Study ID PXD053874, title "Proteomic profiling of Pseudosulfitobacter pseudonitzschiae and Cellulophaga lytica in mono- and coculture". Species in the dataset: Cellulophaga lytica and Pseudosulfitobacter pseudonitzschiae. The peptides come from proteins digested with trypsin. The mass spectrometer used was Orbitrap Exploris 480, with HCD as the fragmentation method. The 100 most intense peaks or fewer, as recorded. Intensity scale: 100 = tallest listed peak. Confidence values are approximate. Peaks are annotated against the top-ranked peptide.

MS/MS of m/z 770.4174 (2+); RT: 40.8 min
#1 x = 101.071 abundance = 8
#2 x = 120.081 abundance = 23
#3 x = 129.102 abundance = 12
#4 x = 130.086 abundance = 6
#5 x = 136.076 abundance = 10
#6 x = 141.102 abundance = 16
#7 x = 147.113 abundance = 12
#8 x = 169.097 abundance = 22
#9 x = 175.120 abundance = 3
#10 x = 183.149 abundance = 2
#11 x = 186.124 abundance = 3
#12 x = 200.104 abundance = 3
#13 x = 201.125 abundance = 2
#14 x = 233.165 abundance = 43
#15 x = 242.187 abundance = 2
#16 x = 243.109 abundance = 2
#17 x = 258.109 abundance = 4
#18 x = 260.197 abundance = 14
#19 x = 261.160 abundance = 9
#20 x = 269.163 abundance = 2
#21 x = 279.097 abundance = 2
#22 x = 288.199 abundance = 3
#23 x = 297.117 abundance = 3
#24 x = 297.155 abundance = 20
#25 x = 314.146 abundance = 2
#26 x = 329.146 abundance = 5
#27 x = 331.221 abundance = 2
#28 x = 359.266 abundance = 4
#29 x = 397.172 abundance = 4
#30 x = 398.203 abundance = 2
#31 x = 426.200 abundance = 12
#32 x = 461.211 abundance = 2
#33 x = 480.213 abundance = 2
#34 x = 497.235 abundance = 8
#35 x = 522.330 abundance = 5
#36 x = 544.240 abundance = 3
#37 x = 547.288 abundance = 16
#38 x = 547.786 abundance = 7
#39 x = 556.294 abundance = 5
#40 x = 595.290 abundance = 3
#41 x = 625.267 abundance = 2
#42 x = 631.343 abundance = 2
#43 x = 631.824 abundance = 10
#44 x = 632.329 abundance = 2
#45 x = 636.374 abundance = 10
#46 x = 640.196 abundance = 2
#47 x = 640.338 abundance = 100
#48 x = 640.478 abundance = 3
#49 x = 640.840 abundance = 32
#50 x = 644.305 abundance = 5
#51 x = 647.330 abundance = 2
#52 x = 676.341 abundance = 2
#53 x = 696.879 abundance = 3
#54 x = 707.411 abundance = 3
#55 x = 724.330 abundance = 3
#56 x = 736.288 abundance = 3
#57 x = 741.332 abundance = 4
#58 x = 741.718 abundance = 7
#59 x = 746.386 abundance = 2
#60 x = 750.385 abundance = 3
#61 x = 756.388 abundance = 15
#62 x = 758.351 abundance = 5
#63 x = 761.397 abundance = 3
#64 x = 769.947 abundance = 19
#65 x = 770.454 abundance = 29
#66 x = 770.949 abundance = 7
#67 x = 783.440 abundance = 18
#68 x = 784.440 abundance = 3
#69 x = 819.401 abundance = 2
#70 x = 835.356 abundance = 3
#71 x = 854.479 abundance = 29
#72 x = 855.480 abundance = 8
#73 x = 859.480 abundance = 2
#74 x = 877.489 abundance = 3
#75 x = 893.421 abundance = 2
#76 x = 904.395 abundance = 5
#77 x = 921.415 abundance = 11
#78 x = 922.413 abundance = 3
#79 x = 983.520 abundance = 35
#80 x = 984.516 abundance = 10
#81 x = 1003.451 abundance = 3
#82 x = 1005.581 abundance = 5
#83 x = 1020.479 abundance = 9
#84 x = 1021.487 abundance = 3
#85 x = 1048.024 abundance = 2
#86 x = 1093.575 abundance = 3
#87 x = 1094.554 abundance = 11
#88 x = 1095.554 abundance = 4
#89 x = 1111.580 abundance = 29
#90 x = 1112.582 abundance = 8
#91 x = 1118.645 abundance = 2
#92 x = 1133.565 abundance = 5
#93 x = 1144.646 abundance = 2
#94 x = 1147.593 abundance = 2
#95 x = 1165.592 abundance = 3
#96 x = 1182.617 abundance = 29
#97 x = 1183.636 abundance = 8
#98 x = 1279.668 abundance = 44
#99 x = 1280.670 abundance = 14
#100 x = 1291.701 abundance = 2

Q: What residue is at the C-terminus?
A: Lysine (K)

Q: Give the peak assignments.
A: 147.11 y(1), 260.20 y(2), 359.27 y(3), 522.33 y(4), 636.37 y(5), 783.44 y(6), 854.48 y(7), 983.52 y(8), 1111.58 y(9), 556.29 y(9)++, 1182.62 y(10), 1279.67 y(11), 640.34 y(11)++, 696.88 y(12)++, 261.16 b(2), 129.10 y(1)-H2O, 130.09 y(1)-NH3, 242.19 y(2)-H2O, 1093.58 y(9)-H2O, 1094.55 y(9)-NH3, 547.29 y(9)-H2O++, 1165.59 y(10)-NH3, 631.82 y(11)-NH3++, 233.17 a(2), 141.10 int PA-CO, 169.10 int PA, 200.10 int AQ, 258.11 int QE, 297.16 int PAQ, 329.15 int AQE, 426.20 int PAQE, 497.24 int PAQEA, 644.31 int PAQEAF, 101.07 immonium Q, 120.08 immonium F, 136.08 immonium Y, 547.79 y(9)-H2O++ isotope, 632.33 y(11)-NH3++ isotope, 640.84 y(11)++ isotope, 784.44 y(6) isotope, 855.48 y(7) isotope, 984.52 y(8) isotope, 1095.55 y(9)-NH3 isotope, 1112.58 y(9) isotope, 1280.67 y(11) isotope

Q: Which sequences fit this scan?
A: {"FIPAQEAFNYVLK": "99%"}

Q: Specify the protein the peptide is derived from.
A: TPR domain protein (Celly_1384, F0RHU7, Cellulophaga lytica), residues 135 to 147.

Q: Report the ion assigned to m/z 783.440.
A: The ion at m/z 783.440 is y(6), corresponding to the last 6 residues (FNYVLK), charge 1+.